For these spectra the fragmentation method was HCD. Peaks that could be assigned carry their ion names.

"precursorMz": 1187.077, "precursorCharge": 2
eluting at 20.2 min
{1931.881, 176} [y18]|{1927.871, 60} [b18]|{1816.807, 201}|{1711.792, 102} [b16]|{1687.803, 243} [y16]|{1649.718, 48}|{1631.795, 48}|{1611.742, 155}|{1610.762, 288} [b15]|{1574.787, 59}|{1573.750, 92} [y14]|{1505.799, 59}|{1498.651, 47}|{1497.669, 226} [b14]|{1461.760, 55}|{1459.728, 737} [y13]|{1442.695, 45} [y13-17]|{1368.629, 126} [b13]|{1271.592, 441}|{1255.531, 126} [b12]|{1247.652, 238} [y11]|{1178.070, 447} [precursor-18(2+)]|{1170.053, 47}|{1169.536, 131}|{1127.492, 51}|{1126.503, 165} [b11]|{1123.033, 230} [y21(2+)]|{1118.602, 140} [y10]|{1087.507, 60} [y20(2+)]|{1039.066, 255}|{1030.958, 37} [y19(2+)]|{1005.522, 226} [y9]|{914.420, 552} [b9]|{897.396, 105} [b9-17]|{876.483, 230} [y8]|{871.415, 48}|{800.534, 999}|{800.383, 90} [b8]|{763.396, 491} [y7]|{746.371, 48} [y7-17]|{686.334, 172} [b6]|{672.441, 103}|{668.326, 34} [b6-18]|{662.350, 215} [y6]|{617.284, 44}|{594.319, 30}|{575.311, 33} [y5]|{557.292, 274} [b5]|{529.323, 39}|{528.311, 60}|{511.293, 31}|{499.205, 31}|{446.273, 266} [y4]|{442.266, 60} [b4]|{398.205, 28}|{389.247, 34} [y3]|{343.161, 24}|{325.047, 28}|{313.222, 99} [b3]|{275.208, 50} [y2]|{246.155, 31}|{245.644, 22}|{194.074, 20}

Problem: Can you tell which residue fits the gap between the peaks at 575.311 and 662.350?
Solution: Spacing 87.039 -> serine (S), residue mass 87.032.

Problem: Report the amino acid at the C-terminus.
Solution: Lysine, written K.

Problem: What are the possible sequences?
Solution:
- KAIEDEGGNPDEIEITSEGNKK (99%)

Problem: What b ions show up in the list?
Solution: b3, b4, b5, b6, b8, b9, b11, b12, b13, b14, b15, b16 and b18.

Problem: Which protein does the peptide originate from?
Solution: Scaffold attachment factor B1 (SAFB, Q15424), residues 63 to 84.

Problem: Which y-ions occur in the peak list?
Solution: y2, y3, y4, y5, y6, y7, y8, y9, y10, y11, y13, y14, y16, y18, y19, y20 and y21.